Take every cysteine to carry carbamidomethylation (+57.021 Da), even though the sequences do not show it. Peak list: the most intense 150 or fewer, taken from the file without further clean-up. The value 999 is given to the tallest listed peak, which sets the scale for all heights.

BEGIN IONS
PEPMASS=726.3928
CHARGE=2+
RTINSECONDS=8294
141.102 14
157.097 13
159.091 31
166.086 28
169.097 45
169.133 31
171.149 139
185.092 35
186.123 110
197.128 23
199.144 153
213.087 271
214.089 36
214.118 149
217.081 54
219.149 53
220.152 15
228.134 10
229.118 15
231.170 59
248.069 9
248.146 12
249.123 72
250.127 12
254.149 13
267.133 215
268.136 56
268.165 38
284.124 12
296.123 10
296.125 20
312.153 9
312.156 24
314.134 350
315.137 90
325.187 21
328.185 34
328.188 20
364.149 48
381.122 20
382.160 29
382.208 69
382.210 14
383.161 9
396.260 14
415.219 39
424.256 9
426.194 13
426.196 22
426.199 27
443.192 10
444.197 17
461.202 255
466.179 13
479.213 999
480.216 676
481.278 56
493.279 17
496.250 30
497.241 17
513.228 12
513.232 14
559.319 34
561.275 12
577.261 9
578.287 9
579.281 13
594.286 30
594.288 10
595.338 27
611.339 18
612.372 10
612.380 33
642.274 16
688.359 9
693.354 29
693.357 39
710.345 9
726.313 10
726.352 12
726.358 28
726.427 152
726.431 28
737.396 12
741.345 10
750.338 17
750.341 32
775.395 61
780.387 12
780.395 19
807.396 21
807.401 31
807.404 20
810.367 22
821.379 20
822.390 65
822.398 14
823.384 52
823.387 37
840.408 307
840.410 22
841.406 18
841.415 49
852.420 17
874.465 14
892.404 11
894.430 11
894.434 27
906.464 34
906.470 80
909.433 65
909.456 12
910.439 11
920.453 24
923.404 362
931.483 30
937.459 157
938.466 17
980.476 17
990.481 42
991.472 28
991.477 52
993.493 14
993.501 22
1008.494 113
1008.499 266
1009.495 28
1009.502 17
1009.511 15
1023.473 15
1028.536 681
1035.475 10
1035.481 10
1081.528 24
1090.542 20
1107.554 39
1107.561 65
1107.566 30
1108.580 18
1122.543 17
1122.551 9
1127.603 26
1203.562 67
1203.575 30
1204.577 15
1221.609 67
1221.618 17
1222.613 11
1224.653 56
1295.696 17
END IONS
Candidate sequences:
- GVAPVPGVSEPVTSR 75%
Precursor neutral mass: 1450.771 Da
Ions assigned: y(10) = 1028.54, y(7) = 775.40, y(12) = 1224.65, y(5) = 559.32, y(9) = 931.48, y(11) = 1127.60, b(4) = 325.19, y(13) = 1295.70, y(8) = 874.47, a(5) = 396.26, b(2) = 157.10, b(3) = 228.13, y(6) = 688.36, b(5) = 424.26

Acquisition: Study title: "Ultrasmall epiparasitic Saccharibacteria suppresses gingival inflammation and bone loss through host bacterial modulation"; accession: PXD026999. The sample comes from Schaalia odontolytica. Sample details: material: cell wall; medium: brain heart infusion (BHI) broth; time: 24 h growth; extract: mutanolysin-released cell wall proteins. The peptides result from digestion with trypsin. MS used: Orbitrap Fusion.